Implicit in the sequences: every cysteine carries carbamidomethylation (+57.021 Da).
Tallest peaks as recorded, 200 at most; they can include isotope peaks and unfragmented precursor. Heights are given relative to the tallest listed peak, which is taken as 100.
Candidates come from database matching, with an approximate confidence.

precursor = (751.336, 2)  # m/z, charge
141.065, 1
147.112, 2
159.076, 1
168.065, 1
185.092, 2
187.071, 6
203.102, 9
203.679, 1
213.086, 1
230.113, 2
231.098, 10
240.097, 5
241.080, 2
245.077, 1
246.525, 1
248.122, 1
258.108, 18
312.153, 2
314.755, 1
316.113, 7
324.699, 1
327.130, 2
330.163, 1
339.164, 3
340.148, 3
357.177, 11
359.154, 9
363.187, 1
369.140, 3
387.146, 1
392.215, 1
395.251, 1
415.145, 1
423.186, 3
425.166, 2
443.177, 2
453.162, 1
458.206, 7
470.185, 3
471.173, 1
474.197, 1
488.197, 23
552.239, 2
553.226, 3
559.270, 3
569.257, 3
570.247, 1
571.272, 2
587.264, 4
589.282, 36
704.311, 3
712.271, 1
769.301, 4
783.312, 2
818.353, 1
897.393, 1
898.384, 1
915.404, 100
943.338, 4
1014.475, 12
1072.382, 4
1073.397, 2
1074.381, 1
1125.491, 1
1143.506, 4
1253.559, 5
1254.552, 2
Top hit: TEQEVPNDPESEK
Posterior probability: 0.99
Mods: none; Chemical formula: C61H96N16O28; Calculated mass: 1500.6580 Da; Backbone bonds with an ion: 9 of 12; Protein: RRM domain-containing protein (hrpu-2, G4SPY0); Location: 11-23; Taxon: Caenorhabditis elegans; Neutral mass: 1500.657 Da; Order not fixed by the main ion series: T1-E2, P9-E10, S11-E12
Assigned peaks: y1 at 147.112; y3 at 363.187; y5 at 589.282; y6 at 704.311; y7 at 818.353; y8 at 915.404; y8(2+) at 458.206; y9 at 1014.475; y10 at 1143.506; b2 at 231.098; b3 at 359.154; b4 at 488.197; b5 at 587.264; y5-H2O at 571.272; y8-H2O at 897.393; y8-NH3 at 898.384; y10-H2O at 1125.491; y11-H2O at 1253.559; b2-H2O at 213.086; b4-H2O at 470.185; b4-NH3 at 471.173; b5-H2O at 569.257; b5-NH3 at 570.247; a2 at 203.102; a5 at 559.270; int(EQ-CO) at 230.113; int(EQ-H2O) at 240.097; int(EQ) at 258.108; int(PND) at 327.130; int(QEV-H2O) at 339.164; int(QEV) at 357.177; int(PESE) at 443.177; int(PNDPE) at 553.226; y11-H2O 13C at 1254.552

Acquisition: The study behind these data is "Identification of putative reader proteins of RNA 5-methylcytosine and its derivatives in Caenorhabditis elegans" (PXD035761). Material from Caenorhabditis elegans was analysed. Recorded for this sample: material: whole worm lysate, RNA bait pulldown; time: gravid adult; medium: NGM plates with E. coli HB101. Digest: trypsin. The spectra were recorded on Q Exactive. Processing: isotope clusters collapsed and converted to charge 1; other peaks left as measured.